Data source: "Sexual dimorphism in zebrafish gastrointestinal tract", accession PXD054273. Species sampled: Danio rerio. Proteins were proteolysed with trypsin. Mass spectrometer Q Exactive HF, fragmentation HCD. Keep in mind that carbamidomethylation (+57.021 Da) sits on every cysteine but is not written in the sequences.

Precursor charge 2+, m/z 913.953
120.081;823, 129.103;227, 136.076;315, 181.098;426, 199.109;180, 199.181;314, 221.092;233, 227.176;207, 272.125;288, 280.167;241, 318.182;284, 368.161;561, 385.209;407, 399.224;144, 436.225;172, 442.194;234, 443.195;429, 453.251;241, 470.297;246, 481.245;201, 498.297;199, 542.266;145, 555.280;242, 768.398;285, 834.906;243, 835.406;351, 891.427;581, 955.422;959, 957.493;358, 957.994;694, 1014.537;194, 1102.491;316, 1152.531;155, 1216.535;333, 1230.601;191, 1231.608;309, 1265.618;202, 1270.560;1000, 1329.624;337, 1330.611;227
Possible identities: {"ILDGVLNFPSYM(+15.99)GEGAK": "strong"}
Mods: oxidation on M12; Molecular formula: C82H127N19O26S; Bond coverage: 6 of 16; Source protein: cGMP-dependent protein kinase 1 isoform X1 (prkg3, A0AC58I722); Protein positions: 640-656
Marked peaks:
- 120.08: imm(F)
- 129.10: y1-H2O
- 136.08: imm(Y)
- 199.18: a2
- 227.18: b2
- 272.13: int DGV
- 385.21: int LDGV
- 399.22: b4
- 470.30: a5
- 498.30: b5
- 891.43: y9-CH4SO
- 955.42: y9
- 1102.49: y10
- 1152.53: y11-CH4SO
- 1216.54: y11
- 1265.62: y12-CH4SO
- 1329.62: y12